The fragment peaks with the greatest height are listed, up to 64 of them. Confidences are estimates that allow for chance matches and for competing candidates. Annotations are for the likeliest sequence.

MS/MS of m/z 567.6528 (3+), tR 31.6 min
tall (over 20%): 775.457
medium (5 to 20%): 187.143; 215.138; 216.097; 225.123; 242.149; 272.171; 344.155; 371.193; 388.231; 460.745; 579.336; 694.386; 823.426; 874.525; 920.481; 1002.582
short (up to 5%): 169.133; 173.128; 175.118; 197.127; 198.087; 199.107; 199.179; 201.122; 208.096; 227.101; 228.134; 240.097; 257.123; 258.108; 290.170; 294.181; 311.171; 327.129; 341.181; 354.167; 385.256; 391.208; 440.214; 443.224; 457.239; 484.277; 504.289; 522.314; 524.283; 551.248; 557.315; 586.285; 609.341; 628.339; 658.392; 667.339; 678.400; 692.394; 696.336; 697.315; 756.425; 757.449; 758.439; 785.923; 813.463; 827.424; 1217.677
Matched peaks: 169.133: int(VP-CO), 173.128: int(LS-CO), 175.118: y1, 197.127: int(VP), 198.087: int(SQ-H2O), 201.122: int(LS), 216.097: int(SQ), 225.123: b2-NH3, 228.134: int(QV), 240.097: int(QE-H2O), 242.149: b2, 257.123: int(QQ), 258.108: int(QE), 272.171: y2, 290.170: y5(2+), 344.155: int(SQQ), 354.167: b3-NH3, 371.193: b3, 385.256: y3, 388.231: y7(2+), 391.208: int(PVGH), 443.224: int(SQQV), 457.239: int(LSQQ), 484.277: b4, 504.289: int(PVGHI), 522.314: y4, 557.315: y10-NH3(2+), 579.336: y5, 609.341: y11(2+), 678.400: y6, 775.457: y7, 785.923: y14-NH3(2+), 827.424: b7, 874.525: y8, 1002.582: y9, 1217.677: y11
Top candidate: IQELSQQVPVGHIPR
Match confidence: 99%
Elemental formula: C75H125N23O22; Monoisotopic mass: 1699.9370 Da; Error: -0.2 ppm; Matched intensity: 70%; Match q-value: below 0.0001; Protein: DNA replication licensing factor MCM7 (MCM7, P38132); Location: 315-329; Protein's organism: Saccharomyces cerevisiae; Residues whose order the peaks leave open: I1-Q2, S5-Q6

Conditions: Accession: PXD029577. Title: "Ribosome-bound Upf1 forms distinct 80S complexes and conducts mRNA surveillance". Sample from Saccharomyces cerevisiae. Experimental condition: method: Orbitrap Fusion Lumos, C-terminal FLAG tag dataset. The protease here was trypsin.